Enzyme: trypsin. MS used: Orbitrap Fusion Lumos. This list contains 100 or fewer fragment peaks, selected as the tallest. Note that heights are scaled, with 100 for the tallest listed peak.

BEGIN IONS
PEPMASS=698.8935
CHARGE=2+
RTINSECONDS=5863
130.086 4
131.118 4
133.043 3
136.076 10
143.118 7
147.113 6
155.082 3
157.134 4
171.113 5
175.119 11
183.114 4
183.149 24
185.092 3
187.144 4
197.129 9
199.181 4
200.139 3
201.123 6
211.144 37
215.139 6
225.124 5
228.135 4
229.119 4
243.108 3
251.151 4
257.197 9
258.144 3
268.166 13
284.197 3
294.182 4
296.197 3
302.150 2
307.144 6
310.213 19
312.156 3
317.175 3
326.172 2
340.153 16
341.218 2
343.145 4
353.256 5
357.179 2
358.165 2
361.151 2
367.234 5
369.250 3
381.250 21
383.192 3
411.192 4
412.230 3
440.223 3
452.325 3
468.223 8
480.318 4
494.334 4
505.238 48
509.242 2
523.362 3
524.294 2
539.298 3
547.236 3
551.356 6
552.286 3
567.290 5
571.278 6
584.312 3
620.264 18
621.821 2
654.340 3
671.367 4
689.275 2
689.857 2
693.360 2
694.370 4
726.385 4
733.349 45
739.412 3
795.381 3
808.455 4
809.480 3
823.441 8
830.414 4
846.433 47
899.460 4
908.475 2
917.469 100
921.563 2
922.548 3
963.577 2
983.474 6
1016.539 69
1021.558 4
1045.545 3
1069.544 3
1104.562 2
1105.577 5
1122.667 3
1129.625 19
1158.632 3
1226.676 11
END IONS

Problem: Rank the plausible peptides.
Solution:
- GLPLVAIIDGGSER, 0.99

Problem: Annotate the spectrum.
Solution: 917.469 -> y9, 1016.539 -> y10, 505.238 -> y5, 846.433 -> y8, 733.349 -> y7, 211.144 -> internal LP, 183.149 -> internal LP-CO, 381.250 -> b4, 310.213 -> internal PLV, 1129.625 -> y11, 620.264 -> y6, 268.166 -> b3, 175.119 -> y1, 1226.676 -> y12, 143.118 -> a2, 551.356 -> b6, 201.123 -> internal ID-CO, 353.256 -> a4, 171.113 -> b2, 494.334 -> internal PLVAI, 899.460 -> y9-H2O, 480.318 -> b5, 229.119 -> internal ID, 452.325 -> a5, 284.197 -> internal LVA, 523.362 -> a6